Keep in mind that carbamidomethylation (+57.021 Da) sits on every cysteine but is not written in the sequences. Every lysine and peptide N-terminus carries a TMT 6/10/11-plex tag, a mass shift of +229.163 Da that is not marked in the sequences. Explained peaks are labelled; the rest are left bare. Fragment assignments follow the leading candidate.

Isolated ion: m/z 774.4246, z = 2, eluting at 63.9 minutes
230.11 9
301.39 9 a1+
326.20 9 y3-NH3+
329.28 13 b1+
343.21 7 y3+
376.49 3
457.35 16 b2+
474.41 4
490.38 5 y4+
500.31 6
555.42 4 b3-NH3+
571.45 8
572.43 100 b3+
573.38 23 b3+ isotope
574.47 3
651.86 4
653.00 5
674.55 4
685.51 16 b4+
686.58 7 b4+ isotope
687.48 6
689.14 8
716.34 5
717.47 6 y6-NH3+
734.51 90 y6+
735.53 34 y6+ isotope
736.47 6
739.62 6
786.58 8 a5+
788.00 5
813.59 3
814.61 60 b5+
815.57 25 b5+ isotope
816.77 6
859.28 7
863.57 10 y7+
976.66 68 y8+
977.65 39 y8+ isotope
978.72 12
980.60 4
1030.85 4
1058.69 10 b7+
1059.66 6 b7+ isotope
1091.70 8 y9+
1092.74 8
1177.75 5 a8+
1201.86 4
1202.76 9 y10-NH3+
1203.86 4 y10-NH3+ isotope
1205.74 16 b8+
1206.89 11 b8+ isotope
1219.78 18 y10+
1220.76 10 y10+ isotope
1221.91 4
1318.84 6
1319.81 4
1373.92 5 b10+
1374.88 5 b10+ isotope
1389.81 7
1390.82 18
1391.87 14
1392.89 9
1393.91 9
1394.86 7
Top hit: VQDLEPFFPAR
Probability correct: 99%
Modified residues: only the fixed ones | Share of listed intensity explained: 76%

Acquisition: Organism: Pelagomonas calceolata. Sample details: strain: CCMP1756; material: cells; medium: Aquil synthetic seawater; mixed conditions: iron replete, deplete and resupply at high and low light, day and night, plus pooled reference; fraction: 3. Protein digestion was performed with trypsin. How were the spectra acquired? On LTQ Orbitrap Velos, using CID. Low-resolution MS/MS; allow 0.5 m/z on fragment masses.